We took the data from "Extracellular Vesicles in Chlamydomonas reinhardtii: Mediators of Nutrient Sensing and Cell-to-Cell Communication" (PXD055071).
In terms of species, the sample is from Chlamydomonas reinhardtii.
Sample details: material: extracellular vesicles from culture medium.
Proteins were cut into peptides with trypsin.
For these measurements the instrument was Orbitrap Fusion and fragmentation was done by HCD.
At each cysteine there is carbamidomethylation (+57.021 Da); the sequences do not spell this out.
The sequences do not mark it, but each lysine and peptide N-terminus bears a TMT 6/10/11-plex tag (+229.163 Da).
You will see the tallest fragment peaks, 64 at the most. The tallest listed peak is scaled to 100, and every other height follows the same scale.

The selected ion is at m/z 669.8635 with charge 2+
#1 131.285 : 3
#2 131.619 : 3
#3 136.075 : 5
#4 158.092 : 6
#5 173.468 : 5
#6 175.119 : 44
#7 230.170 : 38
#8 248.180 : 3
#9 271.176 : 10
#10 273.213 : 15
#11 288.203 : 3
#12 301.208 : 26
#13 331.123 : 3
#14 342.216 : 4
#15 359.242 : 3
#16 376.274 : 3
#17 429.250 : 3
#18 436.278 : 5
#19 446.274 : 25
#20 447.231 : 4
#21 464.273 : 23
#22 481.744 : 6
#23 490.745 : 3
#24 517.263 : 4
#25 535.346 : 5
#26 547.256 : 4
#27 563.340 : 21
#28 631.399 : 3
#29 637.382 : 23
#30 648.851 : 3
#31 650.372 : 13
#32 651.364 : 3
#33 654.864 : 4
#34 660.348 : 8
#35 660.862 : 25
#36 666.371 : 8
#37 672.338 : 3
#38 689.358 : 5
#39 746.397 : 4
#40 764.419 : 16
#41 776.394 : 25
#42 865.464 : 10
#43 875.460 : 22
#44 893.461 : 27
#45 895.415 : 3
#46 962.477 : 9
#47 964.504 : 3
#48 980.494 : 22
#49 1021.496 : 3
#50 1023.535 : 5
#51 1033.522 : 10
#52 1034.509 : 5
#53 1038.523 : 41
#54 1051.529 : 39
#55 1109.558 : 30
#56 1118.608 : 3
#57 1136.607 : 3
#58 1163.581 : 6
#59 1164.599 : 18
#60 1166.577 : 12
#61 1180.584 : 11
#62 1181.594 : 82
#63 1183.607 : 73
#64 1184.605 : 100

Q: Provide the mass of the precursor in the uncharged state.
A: 1337.712 Da, which is the difference m/z − 1.00728 multiplied by 2.

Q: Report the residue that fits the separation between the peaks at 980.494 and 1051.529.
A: With a residue mass of 71.037, alanine (A) matches the gap of 71.035.

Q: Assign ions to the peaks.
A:
ion	m/z
imm Y	136.075
y1-NH3	158.092
y1	175.119
cleaved tag	230.170
y2-NH3	271.176
a1	273.213
y2	288.203
b1	301.208
internal SNE	331.123
y3-NH3	342.216
y3	359.242
y4-NH3	429.250
a2	436.278
y4	446.274
b2	464.273
a3	535.346
b3	563.340
b4	650.372
p-H2O++	660.862
y6-NH3	672.338
y6	689.358
b5-H2O	746.397
b5	764.419
y7	776.394
a6	865.464
y8	875.460
b6	893.461
b7-H2O	962.477
b7	980.494
y9-NH3	1021.496
a8	1023.535
b8-H2O	1033.522
b8-NH3	1034.509
y9	1038.523
b8	1051.529

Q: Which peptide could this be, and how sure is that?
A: AYVSNESAIR
Match probability: 0.99
Alternatives: none